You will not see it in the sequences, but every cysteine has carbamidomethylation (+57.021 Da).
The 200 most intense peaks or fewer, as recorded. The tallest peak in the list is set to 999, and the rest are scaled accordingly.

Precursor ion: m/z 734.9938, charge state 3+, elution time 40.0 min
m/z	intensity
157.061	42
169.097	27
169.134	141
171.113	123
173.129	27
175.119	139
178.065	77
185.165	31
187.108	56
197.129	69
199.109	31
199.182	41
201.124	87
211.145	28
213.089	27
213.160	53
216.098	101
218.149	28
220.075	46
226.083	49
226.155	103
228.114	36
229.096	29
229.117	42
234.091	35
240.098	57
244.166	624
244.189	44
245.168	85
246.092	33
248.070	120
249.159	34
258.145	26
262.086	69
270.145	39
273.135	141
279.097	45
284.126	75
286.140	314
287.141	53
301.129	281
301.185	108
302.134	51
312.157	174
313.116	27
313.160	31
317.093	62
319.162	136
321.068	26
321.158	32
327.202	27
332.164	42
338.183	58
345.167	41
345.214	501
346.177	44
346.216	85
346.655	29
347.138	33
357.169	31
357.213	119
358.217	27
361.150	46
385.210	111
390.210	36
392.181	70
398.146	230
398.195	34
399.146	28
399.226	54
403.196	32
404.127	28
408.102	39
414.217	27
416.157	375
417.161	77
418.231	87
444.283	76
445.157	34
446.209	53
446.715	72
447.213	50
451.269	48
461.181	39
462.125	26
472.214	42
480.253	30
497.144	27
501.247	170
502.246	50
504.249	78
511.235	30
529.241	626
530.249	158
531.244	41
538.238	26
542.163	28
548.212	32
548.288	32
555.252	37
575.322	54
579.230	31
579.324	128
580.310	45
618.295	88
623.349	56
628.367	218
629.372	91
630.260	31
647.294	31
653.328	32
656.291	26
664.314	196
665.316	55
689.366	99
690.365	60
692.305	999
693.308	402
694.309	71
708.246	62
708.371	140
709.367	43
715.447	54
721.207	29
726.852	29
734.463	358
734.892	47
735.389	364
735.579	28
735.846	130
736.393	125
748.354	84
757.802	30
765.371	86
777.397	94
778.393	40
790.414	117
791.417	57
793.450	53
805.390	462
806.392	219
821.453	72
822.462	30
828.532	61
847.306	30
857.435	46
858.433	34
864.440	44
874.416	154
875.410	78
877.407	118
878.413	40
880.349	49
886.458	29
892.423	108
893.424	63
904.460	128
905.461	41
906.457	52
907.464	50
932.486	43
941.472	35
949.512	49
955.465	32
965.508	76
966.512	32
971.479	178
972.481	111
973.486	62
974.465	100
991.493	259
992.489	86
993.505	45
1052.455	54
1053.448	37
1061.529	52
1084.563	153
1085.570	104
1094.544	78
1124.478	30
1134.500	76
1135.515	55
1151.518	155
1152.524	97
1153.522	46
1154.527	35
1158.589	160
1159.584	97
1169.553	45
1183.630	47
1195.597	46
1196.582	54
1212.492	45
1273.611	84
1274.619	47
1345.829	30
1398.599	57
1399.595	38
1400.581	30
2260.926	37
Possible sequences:
#1 HYDIYISCCSNTNMVTPK | 99%
Mods: only the fixed ones
Chemical formula: C93H143N25O31S3
Monoisotopic mass: 2201.9544 Da
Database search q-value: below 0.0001
Precursor neutral mass: 2201.960 Da
Residues whose order the peaks leave open: H1-Y2, P17-K18
Marked peaks: 244.166 [y2] | 345.214 [y3] | 444.283 [y4] | 575.322 [y5] | 689.366 [y6] | 790.414 [y7] | 904.460 [y8] | 991.493 [y9] | 1151.518 [y10] | 301.129 [b2] | 416.157 [b3] | 529.241 [b4] | 692.305 [b5] | 346.655 [b5++] | 805.390 [b6] | 403.196 [b6++] | 892.423 [b7] | 446.715 [b7++] | 1052.455 [b8] | 1212.492 [b9] | 757.802 [b12++] | 880.349 [b14++] | 226.155 [y2-H2O] | 327.202 [y3-H2O] | 974.465 [y9-NH3] | 1134.500 [y10-NH3] | 398.146 [b3-H2O] | 511.235 [b4-H2O] | 874.416 [b7-H2O] | 273.135 [a2] | 501.247 [a4] | 664.314 [a5] | 777.397 [a6] | 171.113 [int(TP-CO)] | 173.129 [int(IS-CO)] | 199.109 [int(TP)] | 201.124 [int(IS)] | 216.098 [int(NT)] | 220.075 [int(SC-CO)] | 229.117 [int(DI)] | 246.092 [int(NM)] | 248.070 [int(SC)] | 279.097 [int(YD)] | 321.068 [int(CC)] | 332.164 [int(MVT)] | 347.138 [int(TNM)] | 392.181 [int(YDI)] | 408.102 [int(SCC)] | 446.209 [int(TNMV)] | 461.181 [int(NTNM)] | 245.168 [y2 M+1] | 302.134 [b2 M+1] | 346.216 [y3 M+1] | 399.146 [b3-H2O M+1] | 417.161 [b3 M+1] | 447.213 [b7++ M+1] | 502.246 [a4 M+1] | 530.249 [b4 M+1] | 665.316 [a5 M+1] | 690.365 [y6 M+1] | 693.308 [b5 M+1] | 694.309 [b5 M+2] | 791.417 [y7 M+1] | 806.392 [b6 M+1] | 893.424 [b7 M+1] | 905.461 [y8 M+1] | 992.489 [y9 M+1] | 1152.524 [y10 M+1] | 1153.522 [y10 M+2] | 1154.527 [y10 M+3]
Probably mixed in: AAMTEGDAVITAYR, charge 2, m/z 734.86; its peaks: 175.119 [y1] | 338.183 [y2] | 623.349 [y5] | 965.508 [y9] | 1094.544 [y10] | 1195.597 [y11]

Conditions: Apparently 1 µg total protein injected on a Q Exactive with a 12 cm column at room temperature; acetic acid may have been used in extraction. The protease used was trypsin. Dissociation method: HCD.